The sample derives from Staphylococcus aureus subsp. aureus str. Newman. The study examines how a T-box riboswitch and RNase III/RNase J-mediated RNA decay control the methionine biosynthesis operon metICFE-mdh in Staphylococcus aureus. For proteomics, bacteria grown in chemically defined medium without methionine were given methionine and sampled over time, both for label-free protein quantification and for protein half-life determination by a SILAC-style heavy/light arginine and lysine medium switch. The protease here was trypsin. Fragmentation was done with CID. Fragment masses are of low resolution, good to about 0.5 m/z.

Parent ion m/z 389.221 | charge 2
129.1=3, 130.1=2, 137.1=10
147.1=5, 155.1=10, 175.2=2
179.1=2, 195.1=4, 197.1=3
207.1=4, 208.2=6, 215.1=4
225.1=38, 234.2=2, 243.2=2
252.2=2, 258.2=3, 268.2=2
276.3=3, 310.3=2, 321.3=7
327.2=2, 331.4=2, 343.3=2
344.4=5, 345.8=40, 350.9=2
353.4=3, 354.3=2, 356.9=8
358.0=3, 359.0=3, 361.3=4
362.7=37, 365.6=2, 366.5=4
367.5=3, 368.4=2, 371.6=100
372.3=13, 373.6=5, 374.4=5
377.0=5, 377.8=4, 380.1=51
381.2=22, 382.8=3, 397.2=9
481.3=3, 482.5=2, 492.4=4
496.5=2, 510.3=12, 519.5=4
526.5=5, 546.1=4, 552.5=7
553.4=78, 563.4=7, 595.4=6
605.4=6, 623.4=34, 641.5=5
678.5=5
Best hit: SHGDLIK[Label:13C(6)15N(2)]
Match confidence: 99%
Calculated monoisotopic mass: 776.4272 Da
Bonds covered: 6 of 6
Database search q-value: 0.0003
Source protein: 5-methyltetrahydropteroyltriglutamate--homocysteine methyltransferase (metE, A6QE38)
Organism: Staphylococcus aureus
Precursor neutral mass: 776.427 Da
Stretches of unproven order: none
Peak identities:
m/z 137.1: y(1)-H2O+
m/z 155.1: y(1)+
m/z 197.1: a(2)+
m/z 207.1: b(2)-H2O+
m/z 225.1: b(2)+
m/z 268.2: y(2)+
m/z 345.8: y(6)++
m/z 380.1: parent-H2O++
m/z 397.2: b(4)+
m/z 496.5: y(4)+
m/z 510.3: b(5)+
m/z 553.4: y(5)+
m/z 605.4: b(6)-H2O+
m/z 623.4: b(6)+